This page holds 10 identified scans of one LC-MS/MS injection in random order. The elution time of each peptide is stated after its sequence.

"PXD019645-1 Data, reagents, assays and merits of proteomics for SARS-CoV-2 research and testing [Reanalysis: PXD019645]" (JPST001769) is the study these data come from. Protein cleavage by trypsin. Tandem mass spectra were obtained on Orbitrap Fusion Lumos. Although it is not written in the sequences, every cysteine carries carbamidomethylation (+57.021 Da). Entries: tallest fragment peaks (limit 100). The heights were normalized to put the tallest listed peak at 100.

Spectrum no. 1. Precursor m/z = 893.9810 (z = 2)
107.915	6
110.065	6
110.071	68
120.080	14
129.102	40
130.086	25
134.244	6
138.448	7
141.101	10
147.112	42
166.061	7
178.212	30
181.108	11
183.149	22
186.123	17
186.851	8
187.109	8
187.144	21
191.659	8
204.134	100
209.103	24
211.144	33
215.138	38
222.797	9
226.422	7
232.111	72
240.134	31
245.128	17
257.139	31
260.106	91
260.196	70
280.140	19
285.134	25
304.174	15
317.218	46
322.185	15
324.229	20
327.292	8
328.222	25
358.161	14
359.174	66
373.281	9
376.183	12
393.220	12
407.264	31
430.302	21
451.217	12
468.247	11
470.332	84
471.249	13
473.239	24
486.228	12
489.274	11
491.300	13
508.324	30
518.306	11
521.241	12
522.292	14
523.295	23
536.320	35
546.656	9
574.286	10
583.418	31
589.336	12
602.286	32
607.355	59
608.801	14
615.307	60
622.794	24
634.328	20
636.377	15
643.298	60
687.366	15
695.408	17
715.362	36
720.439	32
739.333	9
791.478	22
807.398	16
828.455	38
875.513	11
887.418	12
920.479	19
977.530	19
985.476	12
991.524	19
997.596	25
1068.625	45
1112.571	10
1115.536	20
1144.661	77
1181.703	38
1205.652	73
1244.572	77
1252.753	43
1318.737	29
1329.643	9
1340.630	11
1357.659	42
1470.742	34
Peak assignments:
  110.071 immonium H
  120.080 immonium F
  129.102 y1-H2O+
  130.086 y1-NH3+
  147.112 y1+
  186.123 y2-H2O+
  187.109 y2-NH3+
  204.134 y2+
  232.111 a2+
  260.106 b2+
  317.218 y3+
  358.161 internal LDE
  359.174 b3+
  376.183 internal FLD
  430.302 y4+
  473.239 internal PFLD
  602.286 internal PFLDE
  615.307 a5+
  622.794 b10++
  643.298 b5+
  715.362 internal PFLDEI
  887.418 b7+
  1115.536 b9+
  1144.661 y10+
  1244.572 b10+
  1357.659 b11+
  1470.742 b12+
Top candidate: CVVFHPFLDEILIGK - 99%
Probable co-eluting peptide: TLLAHAIAGELDLPILK, 2+, precursor 894.53. Ions: b2+ 215.138, y2+ 260.196, b3+ 328.222, y3+ 373.281, y4+ 470.332, b5+ 536.320, y5+ 583.418, b6+ 607.355, b7+ 720.439, b8+ 791.478, y9+ 997.596, y10+ 1068.625, b12+ 1205.652, y12+ 1252.753, b13+ 1318.737
RT: 15.1 min

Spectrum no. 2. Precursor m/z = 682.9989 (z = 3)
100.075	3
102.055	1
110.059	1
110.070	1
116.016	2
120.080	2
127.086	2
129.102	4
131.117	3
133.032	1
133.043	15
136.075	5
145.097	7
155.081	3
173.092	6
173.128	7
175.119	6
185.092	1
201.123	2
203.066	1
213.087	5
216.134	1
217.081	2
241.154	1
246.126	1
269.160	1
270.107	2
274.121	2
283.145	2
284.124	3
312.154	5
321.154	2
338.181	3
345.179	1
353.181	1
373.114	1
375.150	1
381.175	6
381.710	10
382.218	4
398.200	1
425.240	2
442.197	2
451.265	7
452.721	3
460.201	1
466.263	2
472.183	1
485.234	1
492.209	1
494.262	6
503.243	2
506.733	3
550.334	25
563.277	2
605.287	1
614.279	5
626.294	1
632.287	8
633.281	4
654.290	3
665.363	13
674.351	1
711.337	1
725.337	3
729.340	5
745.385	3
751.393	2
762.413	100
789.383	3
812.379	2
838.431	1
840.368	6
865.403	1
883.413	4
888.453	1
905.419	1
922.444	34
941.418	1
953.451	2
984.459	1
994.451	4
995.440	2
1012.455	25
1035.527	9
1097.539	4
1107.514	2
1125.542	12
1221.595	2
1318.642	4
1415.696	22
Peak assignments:
  102.055 immonium E
  133.043 immonium C(cam)
  136.075 immonium Y
  145.097 a2+
  155.081 b2-H2O+
  173.092 b2+
  175.119 y1+
  185.092 internal PD-CO
  203.066 internal DS
  213.087 internal PD
  216.134 internal SK
  217.081 internal TD
  246.126 internal LC-CO
  270.107 b3-H2O+
  274.121 internal LC
  284.124 internal PGE
  312.154 internal PDV
  321.154 y2-NH3+
  338.181 y2+
  345.179 internal SKE
  373.114 internal CPD
  375.150 b4+
  381.175 internal EPPG
  381.710 y6++
  425.240 internal PDVL
  451.265 y3+
  452.721 y7-H2O++
  460.201 internal DSKE
  472.183 internal CPDV
  485.234 b5-H2O+
  494.262 internal PPGEL
  503.243 b5+
  506.733 b10++
  550.334 y4+
  563.277 b11++
  614.279 b6-H2O+
  632.287 b6+
  654.290 internal PPGELC
  665.363 y5+
  729.340 b7+
  745.385 y6-NH3+
  762.413 y6+
  865.403 b9-H2O+
  883.413 b9+
  905.419 y7-NH3+
  922.444 y7+
  984.459 a10+
  994.451 b10-H2O+
  1012.455 b10+
  1035.527 y8+
  1097.539 a11+
  1125.542 b11+
  1221.595 y10+
  1318.642 y11+
  1415.696 y12+
Top candidate: ATDSKEPPGELCPDVLYR - 99%
RT: 9.4 min

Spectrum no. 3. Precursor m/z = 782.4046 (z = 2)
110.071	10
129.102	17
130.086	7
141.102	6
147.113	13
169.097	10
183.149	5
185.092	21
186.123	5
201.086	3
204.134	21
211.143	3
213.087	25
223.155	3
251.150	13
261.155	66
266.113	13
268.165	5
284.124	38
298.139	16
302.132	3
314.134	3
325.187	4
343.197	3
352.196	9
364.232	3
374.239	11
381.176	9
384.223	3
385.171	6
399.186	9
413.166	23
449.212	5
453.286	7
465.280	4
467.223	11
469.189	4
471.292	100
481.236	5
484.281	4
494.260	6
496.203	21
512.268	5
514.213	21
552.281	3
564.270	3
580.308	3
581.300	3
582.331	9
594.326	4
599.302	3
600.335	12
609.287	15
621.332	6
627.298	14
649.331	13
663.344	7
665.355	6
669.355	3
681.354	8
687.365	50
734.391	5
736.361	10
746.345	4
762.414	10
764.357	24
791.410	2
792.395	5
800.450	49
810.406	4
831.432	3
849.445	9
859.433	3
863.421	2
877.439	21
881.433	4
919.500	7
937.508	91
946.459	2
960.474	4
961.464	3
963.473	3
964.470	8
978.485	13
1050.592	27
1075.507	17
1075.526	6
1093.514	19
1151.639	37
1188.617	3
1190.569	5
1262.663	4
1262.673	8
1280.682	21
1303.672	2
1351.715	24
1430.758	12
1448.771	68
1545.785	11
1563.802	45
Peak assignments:
  110.071 immonium H
  129.102 y1-H2O+
  130.086 y1-NH3+
  141.102 internal PA-CO
  147.113 y1+
  169.097 internal PA
  183.149 internal PL-CO
  185.092 a2+
  186.123 y2-H2O+
  201.086 internal AE
  204.134 y2+
  211.143 internal PL
  213.087 b2+
  223.155 internal LH-CO
  251.150 internal LH
  261.155 y3+
  266.113 b3-H2O+
  268.165 internal PLG
  284.124 b3+
  298.139 internal PAE
  302.132 internal AET
  314.134 internal SEP
  325.187 internal PLGG
  352.196 internal TLH
  364.232 internal LHL
  374.239 y4+
  385.171 a4+
  399.186 internal PAET
  413.166 b4+
  465.280 internal TLHL
  467.223 internal HLSE
  471.292 y5+
  496.203 b5-H2O+
  512.268 internal PAETL
  514.213 b5+
  599.302 a6+
  600.335 y6+
  609.287 b6-H2O+
  627.298 b6+
  649.331 internal PAETLH
  669.355 y7-H2O+
  687.365 y7+
  736.361 a7+
  746.345 b7-H2O+
  764.357 b7+
  800.450 y8+
  849.445 a8+
  859.433 b8-H2O+
  877.439 b8+
  919.500 y9-H2O+
  937.508 y9+
  946.459 b9-H2O+
  964.470 b9+
  1050.592 y10+
  1075.507 b10-H2O+
  1093.514 b10+
  1151.639 y11+
  1190.569 b11+
  1262.673 y12-H2O+
  1280.682 y12+
  1351.715 y13+
  1430.758 y14-H2O+
  1448.771 y14+
  1563.802 parent+
Top candidate: DPAETLHLSEPLGGK - 99%
RT: 9.8 min

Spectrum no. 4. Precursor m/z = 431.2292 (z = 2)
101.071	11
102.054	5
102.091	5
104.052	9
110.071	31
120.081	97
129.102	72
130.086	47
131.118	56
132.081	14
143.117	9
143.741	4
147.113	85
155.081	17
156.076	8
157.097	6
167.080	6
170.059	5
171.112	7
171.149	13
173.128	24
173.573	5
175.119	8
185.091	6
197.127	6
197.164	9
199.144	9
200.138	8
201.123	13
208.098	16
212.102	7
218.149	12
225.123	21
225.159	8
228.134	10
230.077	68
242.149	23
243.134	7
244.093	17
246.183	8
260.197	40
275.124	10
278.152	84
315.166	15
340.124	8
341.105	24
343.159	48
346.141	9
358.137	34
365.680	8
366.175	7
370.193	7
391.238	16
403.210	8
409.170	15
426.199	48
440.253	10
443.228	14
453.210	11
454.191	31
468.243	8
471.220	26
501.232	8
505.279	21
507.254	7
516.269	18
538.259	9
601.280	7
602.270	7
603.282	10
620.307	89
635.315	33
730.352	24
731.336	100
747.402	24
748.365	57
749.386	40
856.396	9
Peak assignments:
  101.071 immonium Q
  104.052 immonium M
  129.102 y1-H2O+
  130.086 y1-NH3+
  147.113 y1+
  225.123 b2-NH3+
  242.149 b2+
  278.152 y2+
  343.159 internal DNI
  358.137 internal QDN
  365.680 y6-H2O++
  366.175 y6-NH3++
  391.238 y3+
  443.228 a4+
  453.210 b4-H2O+
  454.191 b4-NH3+
  471.220 b4+
  505.279 y4+
  603.282 y5-NH3+
  620.307 y5+
  730.352 y6-H2O+
  731.336 y6-NH3+
  748.365 y6+
Top candidate: LQDNIMK - 99%
RT: 5.7 min

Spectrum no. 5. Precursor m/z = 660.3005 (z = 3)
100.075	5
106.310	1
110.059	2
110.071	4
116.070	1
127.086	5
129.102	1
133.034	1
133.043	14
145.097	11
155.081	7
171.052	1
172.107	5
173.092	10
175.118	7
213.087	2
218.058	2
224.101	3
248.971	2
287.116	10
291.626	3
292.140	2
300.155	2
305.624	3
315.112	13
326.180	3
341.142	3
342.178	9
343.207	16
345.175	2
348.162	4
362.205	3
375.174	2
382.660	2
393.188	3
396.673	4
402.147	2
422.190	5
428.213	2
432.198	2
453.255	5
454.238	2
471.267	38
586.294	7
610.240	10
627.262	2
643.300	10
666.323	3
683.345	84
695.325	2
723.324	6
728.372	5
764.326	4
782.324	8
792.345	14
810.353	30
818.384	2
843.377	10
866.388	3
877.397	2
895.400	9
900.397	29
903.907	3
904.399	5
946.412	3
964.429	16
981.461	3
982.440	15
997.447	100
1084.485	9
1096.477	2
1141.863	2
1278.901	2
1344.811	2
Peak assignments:
  110.071 immonium H
  133.043 immonium C(cam)
  145.097 a2+
  155.081 b2-H2O+
  172.107 y3++
  173.092 b2+
  175.118 y1+
  213.087 internal PD
  218.058 internal GC
  292.140 internal PGH
  315.112 internal PGC
  326.180 y3-NH3+
  342.178 y6++
  343.207 y3+
  382.660 b8-H2O++
  393.188 internal TPGH
  402.147 internal SPGC
  422.190 y7++
  453.255 y4-H2O+
  454.238 y4-NH3+
  471.267 y4+
  586.294 y5+
  610.240 internal PGHTGC
  666.323 y6-NH3+
  683.345 y6+
  782.324 b8+
  843.377 y7+
  877.397 b9-H2O+
  895.400 b9+
  900.397 y8+
  903.907 y17++
  964.429 b10-H2O+
  982.440 b10+
  997.447 y9+
  1084.485 y10+
Top candidate: ATPGHTGCLSPGCPDQPAR - 99%
RT: 4.8 min

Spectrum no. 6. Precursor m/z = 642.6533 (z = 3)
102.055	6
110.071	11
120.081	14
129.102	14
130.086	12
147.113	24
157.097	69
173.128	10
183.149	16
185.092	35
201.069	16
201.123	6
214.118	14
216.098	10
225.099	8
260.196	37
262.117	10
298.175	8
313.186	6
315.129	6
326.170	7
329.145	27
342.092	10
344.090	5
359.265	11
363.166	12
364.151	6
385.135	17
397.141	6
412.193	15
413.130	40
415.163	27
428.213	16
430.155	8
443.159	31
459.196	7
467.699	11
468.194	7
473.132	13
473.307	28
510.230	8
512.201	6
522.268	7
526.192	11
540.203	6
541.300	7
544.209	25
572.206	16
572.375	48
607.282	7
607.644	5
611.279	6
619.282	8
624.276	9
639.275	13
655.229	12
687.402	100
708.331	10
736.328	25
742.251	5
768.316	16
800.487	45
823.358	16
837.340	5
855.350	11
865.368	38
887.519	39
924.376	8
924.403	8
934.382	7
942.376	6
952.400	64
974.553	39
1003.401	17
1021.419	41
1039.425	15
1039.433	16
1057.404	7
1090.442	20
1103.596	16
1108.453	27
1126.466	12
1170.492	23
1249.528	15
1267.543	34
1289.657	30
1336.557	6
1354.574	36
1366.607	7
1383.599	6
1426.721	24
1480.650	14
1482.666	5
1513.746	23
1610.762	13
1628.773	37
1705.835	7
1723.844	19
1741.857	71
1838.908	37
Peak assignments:
  102.055 immonium E
  110.071 immonium H
  129.102 y1-H2O+
  130.086 y1-NH3+
  147.113 y1+
  157.097 a2+
  173.128 internal SL-CO
  185.092 b2+
  201.123 internal SL
  214.118 internal VN
  225.099 internal SH
  260.196 y2+
  298.175 b3+
  313.186 internal VNV
  326.170 internal PLD
  329.145 internal DVN
  359.265 y3+
  428.213 internal DVNV
  467.699 b9-H2O++
  473.307 y4+
  572.375 y5+
  607.282 internal PLDSHG
  619.282 b6-H2O+
  687.402 y6+
  800.487 y7+
  823.358 b8+
  887.519 y8+
  924.403 a9+
  934.382 b9-H2O+
  952.400 b9+
  974.553 y9+
  1021.419 b10-H2O+
  1039.433 b10+
  1103.596 y10+
  1108.453 b11-H2O+
  1126.466 b11+
  1289.657 y12+
  1336.557 b13-H2O+
  1354.574 b13+
  1426.721 y13+
  1513.746 y14+
  1610.762 y15-H2O+
  1628.773 y15+
  1723.844 y16-H2O+
  1741.857 y16+
  1838.908 y17+
Top candidate: SPLDSHGEESSLDVNVLK - 99%
RT: 10.2 min

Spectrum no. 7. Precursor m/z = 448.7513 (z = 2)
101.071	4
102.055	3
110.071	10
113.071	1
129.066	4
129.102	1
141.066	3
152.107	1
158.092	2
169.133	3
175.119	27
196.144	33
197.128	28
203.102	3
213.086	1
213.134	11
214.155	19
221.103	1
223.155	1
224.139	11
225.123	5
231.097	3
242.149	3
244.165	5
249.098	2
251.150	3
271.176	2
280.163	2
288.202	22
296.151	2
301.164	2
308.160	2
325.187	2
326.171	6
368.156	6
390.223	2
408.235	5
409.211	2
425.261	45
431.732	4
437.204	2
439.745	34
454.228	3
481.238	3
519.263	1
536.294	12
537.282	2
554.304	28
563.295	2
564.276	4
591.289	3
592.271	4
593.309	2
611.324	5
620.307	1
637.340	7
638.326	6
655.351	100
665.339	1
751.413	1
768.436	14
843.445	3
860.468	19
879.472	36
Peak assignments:
  101.071 a1+
  102.055 immonium E
  110.071 immonium H
  158.092 y1-NH3+
  175.119 y1+
  203.102 internal TE-CO
  213.086 internal TE-H2O
  214.155 a2+
  223.155 internal HL-CO
  224.139 b2-H2O+
  225.123 b2-NH3+
  231.097 internal TE
  242.149 b2+
  251.150 internal HL
  271.176 y2-NH3+
  288.202 y2+
  296.151 b5-H2O++
  325.187 b3-H2O+
  326.171 b3-NH3+
  368.156 internal TEH
  408.235 y3-NH3+
  425.261 y3+
  439.745 parent-H2O++
  454.228 b4-H2O+
  481.238 internal LTEH
  536.294 y4-H2O+
  537.282 y4-NH3+
  554.304 y4+
  591.289 b5-H2O+
  592.271 b5-NH3+
  637.340 y5-H2O+
  638.326 y5-NH3+
  655.351 y5+
  751.413 y6-NH3+
  768.436 y6+
Top candidate: QLTEHLR - 99%
RT: 3.4 min

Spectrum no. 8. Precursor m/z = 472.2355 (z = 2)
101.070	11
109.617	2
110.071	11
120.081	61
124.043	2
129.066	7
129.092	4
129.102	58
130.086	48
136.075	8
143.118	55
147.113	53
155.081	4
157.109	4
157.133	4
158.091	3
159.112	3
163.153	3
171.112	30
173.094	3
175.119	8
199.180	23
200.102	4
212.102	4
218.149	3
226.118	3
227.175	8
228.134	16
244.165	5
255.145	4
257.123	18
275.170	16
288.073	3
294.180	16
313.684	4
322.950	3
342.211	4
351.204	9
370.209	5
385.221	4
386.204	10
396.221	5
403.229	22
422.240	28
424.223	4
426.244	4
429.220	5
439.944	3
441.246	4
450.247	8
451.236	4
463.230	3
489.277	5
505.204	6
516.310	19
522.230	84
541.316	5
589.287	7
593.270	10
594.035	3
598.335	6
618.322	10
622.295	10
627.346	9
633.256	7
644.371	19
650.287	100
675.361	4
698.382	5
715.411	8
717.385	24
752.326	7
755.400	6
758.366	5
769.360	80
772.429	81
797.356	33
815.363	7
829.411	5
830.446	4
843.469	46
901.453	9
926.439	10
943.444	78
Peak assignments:
  101.070 internal AG-CO
  120.081 immonium F
  129.066 internal AG
  129.102 y1-H2O+
  130.086 y1-NH3+
  136.075 immonium Y
  147.113 y1+
  294.180 y2+
  351.204 y3+
  422.240 y4+
  463.230 parent-H2O++
  505.204 b4-NH3+
  522.230 b4+
  593.270 b5+
  622.295 a6+
  633.256 b6-NH3+
  650.287 b6+
  769.360 a7+
  797.356 b7+
Top candidate: RSYDAGFK - 95%
RT: 3.5 min

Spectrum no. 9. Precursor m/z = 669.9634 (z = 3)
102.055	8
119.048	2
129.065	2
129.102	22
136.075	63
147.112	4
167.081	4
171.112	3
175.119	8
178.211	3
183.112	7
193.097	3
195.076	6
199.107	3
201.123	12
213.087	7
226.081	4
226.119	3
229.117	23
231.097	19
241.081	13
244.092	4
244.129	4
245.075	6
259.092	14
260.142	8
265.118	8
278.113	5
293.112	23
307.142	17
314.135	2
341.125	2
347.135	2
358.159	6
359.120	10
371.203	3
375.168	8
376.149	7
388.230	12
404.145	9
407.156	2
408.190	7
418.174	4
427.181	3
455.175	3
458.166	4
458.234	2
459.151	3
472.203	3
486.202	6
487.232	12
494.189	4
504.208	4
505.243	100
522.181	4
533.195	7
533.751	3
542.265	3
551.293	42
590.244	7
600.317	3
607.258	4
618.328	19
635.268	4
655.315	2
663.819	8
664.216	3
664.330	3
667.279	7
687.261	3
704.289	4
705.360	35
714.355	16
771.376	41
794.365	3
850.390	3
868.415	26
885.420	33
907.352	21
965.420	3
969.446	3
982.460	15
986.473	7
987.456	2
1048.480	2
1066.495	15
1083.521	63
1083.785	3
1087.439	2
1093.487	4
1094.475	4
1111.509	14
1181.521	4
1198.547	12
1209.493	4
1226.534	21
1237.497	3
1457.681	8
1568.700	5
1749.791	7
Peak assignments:
  102.055 a1+
  136.075 immonium Y
  171.112 internal PT-CO
  175.119 y1+
  199.107 internal PT
  213.087 internal DP
  231.097 a2+
  241.081 b2-H2O+
  244.129 internal KD
  259.092 b2+
  260.142 internal MK
  265.118 internal EY-CO
  278.113 internal YN
  293.112 internal EY
  314.135 internal DPT
  371.203 y3-NH3+
  375.168 internal MKD
  388.230 y3+
  404.145 b3-H2O+
  504.208 internal EMKD
  533.751 y9-NH3++
  542.265 y9++
  551.293 y4+
  655.315 y11-NH3++
  663.819 y11++
  714.355 y5+
  771.376 y6+
  885.420 y7+
  907.352 b7-H2O+
  969.446 y8-NH3+
  986.473 y8+
  1066.495 y9-NH3+
  1083.521 y9+
  1181.521 y10-NH3+
  1198.547 y10+
  1237.497 b10+
  1457.681 y12+
  1749.791 y14+
Top candidate: EEYEMKDPTNGYYNVR - 99%
RT: 8.1 min

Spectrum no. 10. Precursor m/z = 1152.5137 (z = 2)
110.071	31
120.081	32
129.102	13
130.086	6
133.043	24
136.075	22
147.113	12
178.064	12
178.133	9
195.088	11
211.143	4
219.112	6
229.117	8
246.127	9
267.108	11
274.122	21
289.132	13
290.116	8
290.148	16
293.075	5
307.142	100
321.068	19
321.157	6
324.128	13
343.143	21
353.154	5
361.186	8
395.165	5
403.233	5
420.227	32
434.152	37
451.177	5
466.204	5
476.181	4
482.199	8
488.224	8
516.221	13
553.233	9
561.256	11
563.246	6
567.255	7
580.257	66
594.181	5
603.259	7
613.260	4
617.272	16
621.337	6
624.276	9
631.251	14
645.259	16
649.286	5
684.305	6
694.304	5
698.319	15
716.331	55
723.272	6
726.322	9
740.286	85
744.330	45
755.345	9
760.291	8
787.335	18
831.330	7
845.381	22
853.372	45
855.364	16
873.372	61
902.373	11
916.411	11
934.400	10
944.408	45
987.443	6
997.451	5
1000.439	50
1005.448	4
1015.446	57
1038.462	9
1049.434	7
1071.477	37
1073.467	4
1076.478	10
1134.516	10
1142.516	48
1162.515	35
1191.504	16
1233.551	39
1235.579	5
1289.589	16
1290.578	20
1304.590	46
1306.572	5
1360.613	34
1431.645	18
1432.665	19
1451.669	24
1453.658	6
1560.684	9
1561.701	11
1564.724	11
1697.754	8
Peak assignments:
  110.071 immonium H
  120.081 immonium F
  129.102 y1-H2O+
  130.086 y1-NH3+
  133.043 immonium C(cam)
  136.075 immonium Y
  147.113 y1+
  195.088 internal GH
  219.112 internal AF
  229.117 b2+
  246.127 internal LC-CO
  267.108 internal HE
  274.122 internal LC
  289.132 y2-H2O+
  290.116 y2-NH3+
  290.148 internal AAF
  293.075 internal CC-CO
  307.142 y2+
  321.068 internal CC
  324.128 internal GHE
  353.154 internal GTGH
  361.186 internal AAFA
  395.165 internal GHEA
  403.233 internal AAFL
  420.227 y3+
  434.152 internal LCC
  580.257 y4+
  594.181 internal CCLC
  716.331 y12++
  740.286 y5+
  744.330 b7+
  845.381 a8+
  853.372 y6+
  855.364 b8-H2O+
  873.372 b8+
  916.411 a9+
  944.408 b9+
  1000.439 y7+
  1015.446 b10+
  1038.462 y18++
  1071.477 y8+
  1134.516 a11+
  1142.516 y9+
  1162.515 b11+
  1233.551 b12+
  1289.589 y10+
  1304.590 b13+
  1360.613 y11+
  1431.645 y12+
  1451.669 b14+
  1560.684 y13+
  1697.754 y14+
Top candidate: IDYGTGHEAAFAAFLCCLCK - 99%
RT: 14.6 min